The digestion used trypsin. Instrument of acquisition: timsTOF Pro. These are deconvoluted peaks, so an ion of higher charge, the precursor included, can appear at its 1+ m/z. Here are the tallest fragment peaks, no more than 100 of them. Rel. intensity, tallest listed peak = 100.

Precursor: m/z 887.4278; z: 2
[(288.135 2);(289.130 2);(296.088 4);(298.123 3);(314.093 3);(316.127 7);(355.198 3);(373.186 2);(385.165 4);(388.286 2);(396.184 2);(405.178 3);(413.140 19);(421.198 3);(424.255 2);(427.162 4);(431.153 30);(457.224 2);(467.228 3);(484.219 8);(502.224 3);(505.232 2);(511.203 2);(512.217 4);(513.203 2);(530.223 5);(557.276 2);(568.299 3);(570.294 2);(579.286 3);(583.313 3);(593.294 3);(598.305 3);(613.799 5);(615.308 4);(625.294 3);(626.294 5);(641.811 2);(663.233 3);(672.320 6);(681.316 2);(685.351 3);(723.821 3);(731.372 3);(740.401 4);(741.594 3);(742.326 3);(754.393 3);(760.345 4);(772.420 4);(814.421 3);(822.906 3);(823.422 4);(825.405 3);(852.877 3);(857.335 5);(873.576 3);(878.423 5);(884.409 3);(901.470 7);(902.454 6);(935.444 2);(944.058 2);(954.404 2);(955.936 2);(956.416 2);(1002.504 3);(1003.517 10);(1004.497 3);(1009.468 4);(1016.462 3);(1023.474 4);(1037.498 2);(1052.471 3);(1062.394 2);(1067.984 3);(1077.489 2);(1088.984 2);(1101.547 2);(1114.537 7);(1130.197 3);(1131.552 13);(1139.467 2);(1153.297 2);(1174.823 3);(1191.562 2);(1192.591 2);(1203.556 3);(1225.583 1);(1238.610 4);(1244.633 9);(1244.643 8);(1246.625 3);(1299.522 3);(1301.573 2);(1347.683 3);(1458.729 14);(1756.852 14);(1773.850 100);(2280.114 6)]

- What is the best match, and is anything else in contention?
  EWDVLETEC[Carbamidomethyl]HSLKK
Conf.: confident, 99%

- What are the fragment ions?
  - a2, 288.135
- b2-H2O, 298.123
- b2, 316.127
- y3, 388.286
- b3-H2O, 413.140
- b3, 431.153
- b4-H2O, 512.217
- b4, 530.223
- y9-H2O^2+, 557.276
- b5-H2O, 625.294
- y6-H2O, 754.393
- y6, 772.420
- y13^2+, 822.906
- precursor-H2O^2+, 878.423
- y7, 901.470
- y8, 1002.504
- y9-NH3, 1114.537
- y9, 1131.552
- y10, 1244.633
- b10, 1299.522
- y12, 1458.729
- precursor, 1773.850

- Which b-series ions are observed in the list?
  b2, b3, b4 and b10.

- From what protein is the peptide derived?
  Sarcolemmal membrane-associated protein (Slmap, Q3URD3), residues 682 to 695.

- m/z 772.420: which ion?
  The ion at m/z 772.420 is y6, corresponding to the last 6 residues (CHSLKK), charge 1+.